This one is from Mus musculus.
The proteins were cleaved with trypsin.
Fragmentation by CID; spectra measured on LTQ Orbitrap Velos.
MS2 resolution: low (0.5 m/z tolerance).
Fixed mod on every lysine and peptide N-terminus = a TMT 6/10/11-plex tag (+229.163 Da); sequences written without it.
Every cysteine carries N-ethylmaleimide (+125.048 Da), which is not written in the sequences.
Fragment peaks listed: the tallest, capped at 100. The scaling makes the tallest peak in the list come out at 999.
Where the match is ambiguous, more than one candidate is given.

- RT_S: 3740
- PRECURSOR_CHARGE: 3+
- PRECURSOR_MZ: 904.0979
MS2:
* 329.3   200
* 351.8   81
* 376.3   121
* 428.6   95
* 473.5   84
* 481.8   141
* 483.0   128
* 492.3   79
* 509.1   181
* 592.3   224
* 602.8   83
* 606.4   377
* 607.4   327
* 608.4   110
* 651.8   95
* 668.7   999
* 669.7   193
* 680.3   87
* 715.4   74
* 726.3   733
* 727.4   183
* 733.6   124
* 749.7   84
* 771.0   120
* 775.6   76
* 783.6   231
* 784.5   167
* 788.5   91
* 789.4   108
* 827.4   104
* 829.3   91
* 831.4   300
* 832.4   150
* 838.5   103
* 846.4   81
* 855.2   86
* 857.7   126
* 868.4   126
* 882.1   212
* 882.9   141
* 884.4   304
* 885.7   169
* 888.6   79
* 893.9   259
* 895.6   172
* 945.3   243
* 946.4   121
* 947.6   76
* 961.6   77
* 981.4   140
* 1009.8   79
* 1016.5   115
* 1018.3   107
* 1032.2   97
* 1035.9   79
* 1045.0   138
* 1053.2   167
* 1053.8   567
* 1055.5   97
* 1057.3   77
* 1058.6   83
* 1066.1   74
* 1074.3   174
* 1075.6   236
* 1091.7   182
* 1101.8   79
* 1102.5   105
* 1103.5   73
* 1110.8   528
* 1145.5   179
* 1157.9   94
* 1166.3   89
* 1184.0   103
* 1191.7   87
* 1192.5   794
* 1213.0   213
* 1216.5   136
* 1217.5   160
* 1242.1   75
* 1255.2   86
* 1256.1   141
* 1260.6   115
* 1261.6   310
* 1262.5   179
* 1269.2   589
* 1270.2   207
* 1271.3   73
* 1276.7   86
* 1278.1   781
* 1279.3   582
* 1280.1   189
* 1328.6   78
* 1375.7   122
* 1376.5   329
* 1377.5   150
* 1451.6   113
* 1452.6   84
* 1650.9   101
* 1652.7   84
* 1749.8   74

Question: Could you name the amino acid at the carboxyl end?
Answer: Residue: arginine (R).

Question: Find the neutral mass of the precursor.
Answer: The m/z less the proton mass (1.00728), all multiplied by 3, is 2709.272 Da.

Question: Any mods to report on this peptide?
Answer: Modifications to report: none.

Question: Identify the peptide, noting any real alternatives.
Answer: VYNPQNAEDDMIEMEEERLR
Probability: 99%
Runners-up: n/a

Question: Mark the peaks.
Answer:
* 668.7 = y10++
* 726.3 = y11++
* 606.4 = b3
* 831.4 = y6 or b5
* 783.6 = y12++
* 329.3 = b1
* 1091.7 = y8
* 1145.5 = b8
* 1053.2 = y17++
* 481.8 = y7++
* 1375.7 = b10
* 1016.5 = b7
* 1260.6 = b9
* 1191.7 = y19++
* 602.8 = y9++
* 351.8 = y5++
* 492.3 = b2

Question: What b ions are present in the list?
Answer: b1, b2, b3, b7, b8, b9 and b10.

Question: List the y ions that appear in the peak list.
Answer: y5, y7, y8, y9, y10, y11, y12, y17 and y19.

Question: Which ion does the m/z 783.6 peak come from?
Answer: m/z: 783.6 | Ion: y12++ | Description: the last 12 residues (DDMIEMEEERLR), charge 2+

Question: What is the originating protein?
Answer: Nucleobindin-2 (Nucb2, P81117), residues 277 to 296.